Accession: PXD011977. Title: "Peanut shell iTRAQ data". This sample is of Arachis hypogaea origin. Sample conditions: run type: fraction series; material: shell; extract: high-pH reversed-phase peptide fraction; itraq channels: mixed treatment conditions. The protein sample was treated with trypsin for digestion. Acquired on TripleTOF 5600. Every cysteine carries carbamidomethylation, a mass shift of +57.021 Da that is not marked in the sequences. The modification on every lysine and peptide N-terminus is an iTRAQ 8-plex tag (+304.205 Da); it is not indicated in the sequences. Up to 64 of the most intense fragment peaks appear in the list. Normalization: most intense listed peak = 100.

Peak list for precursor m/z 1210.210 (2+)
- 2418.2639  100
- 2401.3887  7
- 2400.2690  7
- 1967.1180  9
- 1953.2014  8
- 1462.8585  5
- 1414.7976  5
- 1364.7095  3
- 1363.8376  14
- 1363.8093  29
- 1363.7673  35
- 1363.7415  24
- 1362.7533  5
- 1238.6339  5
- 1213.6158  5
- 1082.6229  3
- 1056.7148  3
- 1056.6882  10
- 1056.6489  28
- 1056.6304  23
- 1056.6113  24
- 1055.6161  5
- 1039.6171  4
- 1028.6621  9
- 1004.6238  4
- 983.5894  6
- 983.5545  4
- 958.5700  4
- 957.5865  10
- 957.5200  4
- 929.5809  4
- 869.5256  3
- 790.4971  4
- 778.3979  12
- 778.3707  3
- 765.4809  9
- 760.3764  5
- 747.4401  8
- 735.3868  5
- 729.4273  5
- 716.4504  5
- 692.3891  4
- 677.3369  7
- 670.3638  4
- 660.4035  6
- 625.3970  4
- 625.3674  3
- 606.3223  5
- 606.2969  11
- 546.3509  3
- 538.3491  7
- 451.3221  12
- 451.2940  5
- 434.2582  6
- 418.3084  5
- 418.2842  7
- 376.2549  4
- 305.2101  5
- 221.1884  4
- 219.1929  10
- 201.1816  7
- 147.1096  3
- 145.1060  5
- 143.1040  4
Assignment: LQNSPLVPPSTLGSVSSK, 90%
Formula: C93[13C]14H183N27[15N]2O33 | Share of listed intensity explained: 19% | Bond coverage: 8 of 17 | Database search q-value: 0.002 | Residues whose order the peaks leave open: L1-Q2, P5-L6, P8-S10, T11-S16
Peak identities: y1 at 451.3221, y2 at 538.3491, y8 at 1082.6229, y11 at 1363.7673, y12 at 1462.8585, b2 at 546.3509, b3 at 660.4035, b4 at 747.4401, b7 at 1056.6304, b4-H2O at 729.4273, b7-NH3 at 1039.6171, whole tag at 305.2101